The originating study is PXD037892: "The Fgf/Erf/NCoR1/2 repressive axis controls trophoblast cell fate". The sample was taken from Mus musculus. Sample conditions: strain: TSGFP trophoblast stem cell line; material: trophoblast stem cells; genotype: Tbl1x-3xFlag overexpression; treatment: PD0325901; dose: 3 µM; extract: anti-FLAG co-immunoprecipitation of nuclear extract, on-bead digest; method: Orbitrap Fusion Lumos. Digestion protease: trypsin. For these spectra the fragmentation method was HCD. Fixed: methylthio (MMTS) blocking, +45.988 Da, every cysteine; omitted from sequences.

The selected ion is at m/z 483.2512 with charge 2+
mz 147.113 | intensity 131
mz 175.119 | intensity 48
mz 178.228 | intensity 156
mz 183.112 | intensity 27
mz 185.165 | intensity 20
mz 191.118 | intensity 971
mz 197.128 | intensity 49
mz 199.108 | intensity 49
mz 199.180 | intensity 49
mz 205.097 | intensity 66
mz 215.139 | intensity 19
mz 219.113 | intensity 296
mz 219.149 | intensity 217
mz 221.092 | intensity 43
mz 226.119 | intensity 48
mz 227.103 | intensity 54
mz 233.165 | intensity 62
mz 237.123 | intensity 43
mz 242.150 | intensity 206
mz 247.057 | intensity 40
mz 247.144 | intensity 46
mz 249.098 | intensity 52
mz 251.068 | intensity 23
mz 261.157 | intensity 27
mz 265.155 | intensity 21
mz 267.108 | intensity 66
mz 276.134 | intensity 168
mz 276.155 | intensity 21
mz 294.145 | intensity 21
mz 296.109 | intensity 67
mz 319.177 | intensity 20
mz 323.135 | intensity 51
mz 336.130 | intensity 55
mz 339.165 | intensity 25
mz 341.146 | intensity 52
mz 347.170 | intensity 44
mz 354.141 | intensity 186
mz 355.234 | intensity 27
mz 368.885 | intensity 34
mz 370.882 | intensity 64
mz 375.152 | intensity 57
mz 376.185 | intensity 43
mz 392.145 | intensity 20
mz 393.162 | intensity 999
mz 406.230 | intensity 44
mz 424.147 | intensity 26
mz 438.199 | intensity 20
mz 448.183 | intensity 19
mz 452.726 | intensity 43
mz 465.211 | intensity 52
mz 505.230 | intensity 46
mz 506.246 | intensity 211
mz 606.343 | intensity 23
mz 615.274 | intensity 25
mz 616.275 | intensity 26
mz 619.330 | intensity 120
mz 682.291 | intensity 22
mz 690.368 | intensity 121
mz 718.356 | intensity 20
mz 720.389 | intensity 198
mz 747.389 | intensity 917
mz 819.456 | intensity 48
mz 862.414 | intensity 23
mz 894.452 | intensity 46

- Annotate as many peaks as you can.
  m/z 147.11: y1 +K
m/z 296.11: y2 +C
m/z 393.16: y3 +P
m/z 506.25: y4 +L
m/z 619.33: y5 +L
m/z 690.37: y6 +A
m/z 747.39: y7 +G
m/z 894.45: y8 +F
m/z 219.11: b2 +AF
m/z 276.13: b3 +G
m/z 347.17: b4 +A
m/z 375.15: y3-H2O
m/z 191.12: a2
m/z 319.18: a4
m/z 205.10: internal-FG
m/z 242.15: internal-GAL
m/z 247.06: internal-PC
m/z 355.23: internal-GALL

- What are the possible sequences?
  AFGALLPCK, probability 99%